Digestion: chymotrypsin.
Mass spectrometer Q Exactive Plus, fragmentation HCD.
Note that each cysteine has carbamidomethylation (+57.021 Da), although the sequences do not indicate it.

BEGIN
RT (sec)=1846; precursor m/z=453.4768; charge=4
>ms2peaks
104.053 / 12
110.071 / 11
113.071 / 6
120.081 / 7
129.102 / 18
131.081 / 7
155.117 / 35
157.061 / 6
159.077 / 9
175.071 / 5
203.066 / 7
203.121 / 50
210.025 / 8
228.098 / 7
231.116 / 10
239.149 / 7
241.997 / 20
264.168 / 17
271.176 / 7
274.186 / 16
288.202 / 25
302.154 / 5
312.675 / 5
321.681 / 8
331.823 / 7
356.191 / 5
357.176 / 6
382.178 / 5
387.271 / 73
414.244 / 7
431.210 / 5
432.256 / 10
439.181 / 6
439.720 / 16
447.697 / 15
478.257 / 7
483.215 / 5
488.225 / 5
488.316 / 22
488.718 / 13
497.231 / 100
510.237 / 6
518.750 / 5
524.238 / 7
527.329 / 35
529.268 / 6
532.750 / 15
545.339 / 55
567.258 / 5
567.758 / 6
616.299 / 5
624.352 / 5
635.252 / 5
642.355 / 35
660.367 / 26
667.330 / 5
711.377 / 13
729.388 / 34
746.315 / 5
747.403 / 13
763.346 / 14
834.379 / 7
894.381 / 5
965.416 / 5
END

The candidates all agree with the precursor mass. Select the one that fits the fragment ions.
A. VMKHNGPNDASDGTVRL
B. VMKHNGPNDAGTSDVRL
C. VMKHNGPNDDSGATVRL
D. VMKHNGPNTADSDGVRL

Answer: A
A count of matched b and y ions gives 12 for A, 9 for B, 8 for C and 5 for D.

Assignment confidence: 0.99
What each peak is: 104.053 (imm. M); 110.071 (imm. H); 131.081 (int. AS-CO); 159.077 (int. AS); 175.071 (int. SD-CO); 203.066 (int. SD); 203.121 (a2); 231.116 (b2); 264.168 (y5-H2O(2+)); 271.176 (y2-NH3); 288.202 (y2); 321.681 (y6-H2O(2+)); 331.823 (b9(3+)); 387.271 (y3); 414.244 (int. GTVR); 439.720 (b8(2+)); 478.257 (b4-H2O); 488.225 (b9-H2O(2+)); 488.316 (y4); 488.718 (b9-NH3(2+)); 497.231 (b9(2+)); 524.238 (b10-NH3(2+)); 527.329 (y5-H2O); 532.750 (b10(2+)); 545.339 (y5); 567.258 (b11-H2O(2+)); 567.758 (b11-NH3(2+)); 642.355 (y6-H2O); 660.367 (y6); 667.330 (b6); 729.388 (y7-H2O); 747.403 (y7)